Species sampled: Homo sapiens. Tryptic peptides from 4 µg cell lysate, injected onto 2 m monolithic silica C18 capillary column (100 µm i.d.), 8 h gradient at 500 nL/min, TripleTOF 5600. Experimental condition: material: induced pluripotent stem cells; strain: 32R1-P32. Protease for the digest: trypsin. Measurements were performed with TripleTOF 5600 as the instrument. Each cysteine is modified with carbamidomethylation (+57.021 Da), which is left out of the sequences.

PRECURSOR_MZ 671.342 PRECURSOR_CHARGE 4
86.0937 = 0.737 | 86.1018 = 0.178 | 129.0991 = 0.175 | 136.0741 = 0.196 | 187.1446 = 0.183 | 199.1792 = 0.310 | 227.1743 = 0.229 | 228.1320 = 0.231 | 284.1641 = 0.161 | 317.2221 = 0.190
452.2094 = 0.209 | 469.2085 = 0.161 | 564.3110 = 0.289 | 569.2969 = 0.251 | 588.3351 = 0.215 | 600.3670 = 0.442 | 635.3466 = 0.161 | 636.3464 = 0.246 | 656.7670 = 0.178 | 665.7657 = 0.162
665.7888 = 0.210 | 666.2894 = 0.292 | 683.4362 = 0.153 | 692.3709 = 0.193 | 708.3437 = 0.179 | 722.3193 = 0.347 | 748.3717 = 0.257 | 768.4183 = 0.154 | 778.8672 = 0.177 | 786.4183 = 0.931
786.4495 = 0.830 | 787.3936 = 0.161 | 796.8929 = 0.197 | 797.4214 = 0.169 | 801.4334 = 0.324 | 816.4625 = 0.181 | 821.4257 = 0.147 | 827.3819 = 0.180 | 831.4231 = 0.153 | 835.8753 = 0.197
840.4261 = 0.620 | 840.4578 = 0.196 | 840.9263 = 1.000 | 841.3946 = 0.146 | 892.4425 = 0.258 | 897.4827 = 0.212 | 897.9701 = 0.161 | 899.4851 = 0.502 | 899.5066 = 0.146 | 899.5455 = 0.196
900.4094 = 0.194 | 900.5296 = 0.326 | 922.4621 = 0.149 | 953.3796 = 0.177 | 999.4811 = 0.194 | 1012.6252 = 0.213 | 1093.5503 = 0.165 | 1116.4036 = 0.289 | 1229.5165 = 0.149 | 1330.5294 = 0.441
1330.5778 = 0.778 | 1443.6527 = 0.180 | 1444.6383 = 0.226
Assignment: LTYAQHQEEDDLLNLIDAPSVVAK
Assignment confidence: probable, 90%
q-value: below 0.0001 | From protein: Rhophilin-2 (RHPN2, Q8IUC4) | Protein positions: 452-475 | Observed mass: 2681.339 Da
Assigned peaks: 86.0937 imm L/I, 136.0741 imm Y, 187.1446 a2, 284.1641 internal-PSV, 317.2221 y3, 600.3670 y6, 656.7670 b11-H2O 2+, 665.7888 b11 2+, 666.2894 b11 2+ isotope, 722.3193 b12 2+, 768.4183 y8-H2O, 778.8672 b13 2+, 786.4495 y8, 827.3819 b14-NH3 2+, 835.8753 b14 2+, 892.4425 b15 2+, 899.5066 y9, 1012.6252 y10, 1330.5778 b11, 1443.6527 b12